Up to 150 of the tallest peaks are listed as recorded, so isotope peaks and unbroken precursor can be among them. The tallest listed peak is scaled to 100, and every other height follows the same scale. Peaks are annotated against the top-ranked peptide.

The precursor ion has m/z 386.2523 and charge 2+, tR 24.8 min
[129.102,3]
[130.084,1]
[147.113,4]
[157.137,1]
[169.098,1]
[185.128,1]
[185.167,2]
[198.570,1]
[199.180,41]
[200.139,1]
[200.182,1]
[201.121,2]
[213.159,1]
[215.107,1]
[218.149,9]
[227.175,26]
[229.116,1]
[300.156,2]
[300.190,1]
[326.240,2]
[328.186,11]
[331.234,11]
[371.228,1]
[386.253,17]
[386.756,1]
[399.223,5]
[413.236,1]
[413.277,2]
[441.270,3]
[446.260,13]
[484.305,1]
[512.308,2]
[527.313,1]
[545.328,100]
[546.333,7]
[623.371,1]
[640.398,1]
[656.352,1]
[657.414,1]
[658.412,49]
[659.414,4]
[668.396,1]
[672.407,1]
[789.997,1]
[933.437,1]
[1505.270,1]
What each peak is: 147.113 (y1 +K); 218.149 (y2 +A); 331.234 (y3 +I); 446.260 (y4 +D); 545.328 (y5 +V); 658.412 (y6 +L); 227.175 (b2 +IL); 326.240 (b3 +V); 441.270 (b4 +D); 129.102 (y1-H2O); 130.084 (y1-NH3); 200.139 (y2-H2O); 201.121 (y2-NH3); 527.313 (y5-H2O); 640.398 (y6-H2O); 199.180 (a2); 413.277 (a4); 386.253 (precursor²⁺); 185.128 (int IA); 213.159 (int LV); 229.116 (int DI); 300.156 (int DIA); 328.186 (int LVD); 399.223 (int VDIA); 200.182 (a2 13C); 386.756 (precursor²⁺ 13C); 546.333 (y5 13C); 659.414 (y6 13C)
Interpretation: ILVDIAK (confidence 0.99)
Modified residues: none | Elemental formula: C36H66N8O10 | Calculated mass: 770.4902 Da | Intensity explained: 96% | Backbone bonds with an ion: 6 of 6 | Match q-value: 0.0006 | Source protein: T-complex protein 1 subunit eta (LOC101507778, A0A1S2XLJ2) | Organism: Cicer arietinum | Precursor neutral mass: 770.490 Da | Order not fixed by the main ion series: none

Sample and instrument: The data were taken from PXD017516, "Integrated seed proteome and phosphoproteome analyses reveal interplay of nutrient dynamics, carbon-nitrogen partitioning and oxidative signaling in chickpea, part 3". In terms of species, the sample is from Cicer arietinum. The enzyme used for digestion was trypsin. The data come from TripleTOF 6600.